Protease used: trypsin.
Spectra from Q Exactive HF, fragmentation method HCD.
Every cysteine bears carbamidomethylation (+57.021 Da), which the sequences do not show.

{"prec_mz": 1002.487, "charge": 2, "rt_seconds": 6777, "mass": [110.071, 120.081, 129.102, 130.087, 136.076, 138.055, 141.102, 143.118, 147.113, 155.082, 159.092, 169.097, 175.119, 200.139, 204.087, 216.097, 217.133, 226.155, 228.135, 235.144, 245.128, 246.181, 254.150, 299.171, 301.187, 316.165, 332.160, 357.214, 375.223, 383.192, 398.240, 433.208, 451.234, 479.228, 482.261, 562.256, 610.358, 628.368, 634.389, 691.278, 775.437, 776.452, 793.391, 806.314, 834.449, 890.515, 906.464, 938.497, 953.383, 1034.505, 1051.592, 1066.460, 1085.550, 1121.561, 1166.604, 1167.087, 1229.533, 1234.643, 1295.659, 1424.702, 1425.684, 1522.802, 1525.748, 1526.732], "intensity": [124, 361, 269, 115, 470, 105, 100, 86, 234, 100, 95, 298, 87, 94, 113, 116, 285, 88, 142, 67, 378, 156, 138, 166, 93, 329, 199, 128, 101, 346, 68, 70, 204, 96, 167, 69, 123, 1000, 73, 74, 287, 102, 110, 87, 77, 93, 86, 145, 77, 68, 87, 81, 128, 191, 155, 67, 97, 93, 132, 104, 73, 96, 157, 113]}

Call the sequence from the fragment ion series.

For the precursor at m/z 1002.487 in charge state 2+, the neutral mass is 2002.959 Da.

Reading the y ions from the C-terminus, with water plus a proton (19.018) as the start:
y1 147.113: +128.095 = K
y2 246.181: +99.068 = V
y3 375.223: +129.042 = E
y(n) 628.368: +253.145 = possibly P + R (order not shown)
y(n) 775.437: +147.069 = F
y(n) 938.497: +163.060 = Y
y(n) 1051.592: +113.095 = L/I
y(n) 1166.604: +115.012 = D
y(n) 1295.659: +129.055 = E
y(n) 1424.702: +129.043 = E
y(n) 1525.748: +101.046 = T
From the last y ion up to MH+: 478.22 = unidentified residues

b series (read from the N-terminus; start 1.007, a proton):
b2 245.128: +244.121 = possibly F + P, or L/I + M (order not shown)
b3 316.165: +71.037 = A
b4 479.228: +163.063 = Y
b(n) 953.383: +474.155 = unidentified residues
b(n) 1066.460: +113.077 = L/I
b(n) 1229.533: +163.073 = Y

Sequence with mass gaps: <gap 244.121>AYTEEDLYF<gap 253.145>EVK. Each L may be isoleucine.

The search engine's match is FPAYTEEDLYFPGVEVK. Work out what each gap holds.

244.121: FP, 244.121 by calculation
253.145: PGV, 253.143 by calculation
The peptide's calculated mass is 2002.956 Da.

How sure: near certain, 99%
Explained peaks: 147.113 = y1 | 246.181 = y2 | 375.223 = y3 | 628.368 = y6 | 775.437 = y7 | 938.497 = y8 | 1051.592 = y9 | 1166.604 = y10 | 1295.659 = y11 | 1424.702 = y12 | 1525.748 = y13 | 245.128 = b2 | 316.165 = b3 | 479.228 = b4 | 953.383 = b8 | 1066.460 = b9 | 1229.533 = b10 | 129.102 = y1-H2O | 130.087 = y1-NH3 | 357.214 = y3-H2O | 610.358 = y6-H2O | 562.256 = b5-H2O | 217.133 = a2 | 451.234 = a4 | 141.102 = int PA-CO | 155.082 = int PG | 169.097 = int PA | 254.150 = int PGV | 332.160 = int PAY | 383.192 = int PGVE | 433.208 = int PAYT | 482.261 = int PGVEV | 120.081 = imm(F) | 136.076 = imm(Y)